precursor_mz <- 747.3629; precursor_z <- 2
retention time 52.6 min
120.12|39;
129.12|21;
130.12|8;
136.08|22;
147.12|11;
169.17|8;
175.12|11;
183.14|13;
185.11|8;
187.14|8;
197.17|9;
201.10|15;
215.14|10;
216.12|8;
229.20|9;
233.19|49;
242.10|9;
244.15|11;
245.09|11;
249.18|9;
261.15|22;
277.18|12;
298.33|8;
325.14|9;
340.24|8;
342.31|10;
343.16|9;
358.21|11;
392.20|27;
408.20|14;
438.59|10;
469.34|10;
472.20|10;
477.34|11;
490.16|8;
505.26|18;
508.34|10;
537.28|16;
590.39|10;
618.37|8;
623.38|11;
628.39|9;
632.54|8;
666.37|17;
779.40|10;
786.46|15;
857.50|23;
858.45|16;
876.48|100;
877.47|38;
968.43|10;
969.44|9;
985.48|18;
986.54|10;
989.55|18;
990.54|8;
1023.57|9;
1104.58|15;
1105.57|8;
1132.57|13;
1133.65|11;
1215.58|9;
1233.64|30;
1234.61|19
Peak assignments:
mz,ion
147.12,y1
408.20,y3
537.28,y4
666.37,y5
779.40,y6
876.48,y7
989.55,y8
1104.58,y9
1233.64,y10
261.15,b2
505.26,b4
618.37,b5
129.12,y1-H2O
1215.58,y10-H2O
233.19,a2
477.34,a4
590.39,a5
120.12,imm. F
877.47,y7 isotope
990.54,y8 isotope
1105.57,y9 isotope
1234.61,y10 isotope
First choice: IFEDLPIEEC[+57.0215]TK
Certainty: high, 99%
Modifications: carbamidomethylation on C10; Calculated monoisotopic mass: 1492.7119 Da; Precursor mass error: -0.5 ppm; Intensity explained: 51%; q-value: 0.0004; Observed mass: 1492.711 Da

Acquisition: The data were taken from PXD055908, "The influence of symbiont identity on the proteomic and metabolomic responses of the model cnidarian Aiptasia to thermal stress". The analysed material came from Exaiptasia diaphana. Protease used: trypsin. The mass spectrometer used was Orbitrap Fusion Lumos, with HCD as the fragmentation method. Expect fragment mass errors of up to 0.5 m/z.